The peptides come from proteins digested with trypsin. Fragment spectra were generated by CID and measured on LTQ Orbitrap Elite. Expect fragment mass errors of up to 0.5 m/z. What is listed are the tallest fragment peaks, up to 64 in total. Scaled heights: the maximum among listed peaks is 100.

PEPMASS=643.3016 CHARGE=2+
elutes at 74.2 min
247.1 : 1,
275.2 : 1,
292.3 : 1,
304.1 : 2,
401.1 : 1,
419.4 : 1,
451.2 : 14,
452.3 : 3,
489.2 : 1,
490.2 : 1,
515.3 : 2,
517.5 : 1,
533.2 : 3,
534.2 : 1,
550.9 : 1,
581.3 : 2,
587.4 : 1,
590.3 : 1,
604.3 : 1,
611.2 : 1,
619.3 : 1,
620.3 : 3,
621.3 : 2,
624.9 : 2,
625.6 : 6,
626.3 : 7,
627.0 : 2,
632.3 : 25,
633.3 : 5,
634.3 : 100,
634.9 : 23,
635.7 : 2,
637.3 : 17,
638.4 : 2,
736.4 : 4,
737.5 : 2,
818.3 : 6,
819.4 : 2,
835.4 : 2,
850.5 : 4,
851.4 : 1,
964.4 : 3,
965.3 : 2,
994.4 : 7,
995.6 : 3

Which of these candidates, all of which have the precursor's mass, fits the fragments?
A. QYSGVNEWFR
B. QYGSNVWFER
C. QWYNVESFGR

B, QYGSNVWFER. b and y ions that find a matching peak: 5 for A, 8 for B and 0 for C.

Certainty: high, 99%
What each peak is:
y2: 304.1
y3: 451.2
y4: 637.3
y5: 736.4
y6: 850.5
y8: 994.4
y4-NH3: 620.3
b5-NH3: 533.2
b6-NH3: 632.3
b7-NH3: 818.3
b8-H2O: 964.4
p-H2O²⁺: 634.3
y3 iso1: 452.3
b5-NH3 iso1: 534.2
b6-NH3 iso1: 633.3
y4 iso1: 638.4
y5 iso1: 737.5
b7-NH3 iso1: 819.4
y6 iso1: 851.4
y8 iso1: 995.6